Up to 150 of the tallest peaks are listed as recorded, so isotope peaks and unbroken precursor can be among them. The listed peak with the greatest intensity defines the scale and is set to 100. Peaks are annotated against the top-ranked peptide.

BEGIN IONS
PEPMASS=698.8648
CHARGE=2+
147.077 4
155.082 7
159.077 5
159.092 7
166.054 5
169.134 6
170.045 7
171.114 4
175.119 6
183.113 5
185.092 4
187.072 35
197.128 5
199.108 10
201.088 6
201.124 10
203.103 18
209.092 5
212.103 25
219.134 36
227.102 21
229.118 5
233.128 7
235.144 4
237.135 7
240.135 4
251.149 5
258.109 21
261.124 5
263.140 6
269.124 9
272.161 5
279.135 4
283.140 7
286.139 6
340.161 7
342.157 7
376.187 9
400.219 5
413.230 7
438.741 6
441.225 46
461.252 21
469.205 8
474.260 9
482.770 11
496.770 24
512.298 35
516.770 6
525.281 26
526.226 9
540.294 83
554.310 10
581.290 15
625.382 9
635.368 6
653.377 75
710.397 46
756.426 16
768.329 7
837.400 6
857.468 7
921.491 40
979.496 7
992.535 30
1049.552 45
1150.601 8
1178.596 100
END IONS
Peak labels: 155.082 int. GP | 159.077 int. GE-CO | 171.114 int. LG | 187.072 int. GE | 201.124 y2-H2O | 212.103 int. PN | 219.134 y2 | 229.118 int. EV | 237.135 int. HV | 258.109 int. AGE | 269.124 int. GPN | 283.140 int. PNA | 286.139 int. GEV | 340.161 int. GPNA | 342.157 int. GFH | 413.230 a4 | 441.225 b4 | 461.252 b9^2 | 469.205 int. PNAGE | 496.770 b10^2 | 512.298 a5 | 516.770 b11-NH3^2 | 525.281 b11^2 | 540.294 b5 | 581.290 b12-NH3^2 | 625.382 a6 | 635.368 b6-H2O | 653.377 b6 | 710.397 b7 | 921.491 b9 | 992.535 b10 | 1049.552 b11 | 1150.601 a12 | 1178.596 b12
Proposed peptide: VGFHVLGPNAGEVT
Estimated confidence: 99%
Modified residues: none
Chemical formula: C63H97N17O19
Mass error: +0.3 ppm
Share of listed intensity explained: 77%
Protein: Thioredoxin reductase 1, cytoplasmic (Txnrd1, Q9JMH6)
Protein positions: 550-563
Organism: Mus musculus
Precursor neutral mass: 1395.715 Da

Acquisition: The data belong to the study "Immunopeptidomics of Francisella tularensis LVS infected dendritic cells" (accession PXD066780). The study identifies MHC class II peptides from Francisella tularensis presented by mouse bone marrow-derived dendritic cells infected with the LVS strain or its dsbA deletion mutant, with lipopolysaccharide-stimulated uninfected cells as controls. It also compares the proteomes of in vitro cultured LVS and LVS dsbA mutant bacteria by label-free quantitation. Protease treatment was omitted before the peptides were measured. Mass spectrometer: Q Exactive.